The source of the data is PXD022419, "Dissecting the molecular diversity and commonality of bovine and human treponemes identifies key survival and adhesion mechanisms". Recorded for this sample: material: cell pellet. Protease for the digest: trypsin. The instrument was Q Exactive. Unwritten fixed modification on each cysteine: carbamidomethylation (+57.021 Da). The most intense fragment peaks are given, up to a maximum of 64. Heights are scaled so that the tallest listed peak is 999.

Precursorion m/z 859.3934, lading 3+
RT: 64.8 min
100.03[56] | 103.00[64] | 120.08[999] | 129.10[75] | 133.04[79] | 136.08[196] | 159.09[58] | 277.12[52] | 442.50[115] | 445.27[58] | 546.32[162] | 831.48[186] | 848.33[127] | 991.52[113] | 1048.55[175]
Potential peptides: {"DKDNDPYFEDAFAGCTALTAGGIK": "strong"}
Modified residues: only the fixed ones
Elemental formula: C112H166N28O40S
Source protein: Leucine rich repeat-containing protein (HMPREF9195_00180, A0AA87TG20)
Precursor neutral mass: 2575.158 Da
Order not shown by the fragments: D1-Y7, F8-A13, T16-L18, A20-K24
Interpreted peaks: imm. F at 120.08; imm. Y at 136.08; y9 at 831.48; y11 at 1048.55; y6 at 546.32; b7 at 848.33; y10 at 991.52; imm. C(cam) at 133.04; y1-18 at 129.10; y5 at 445.27; internal-FE at 277.12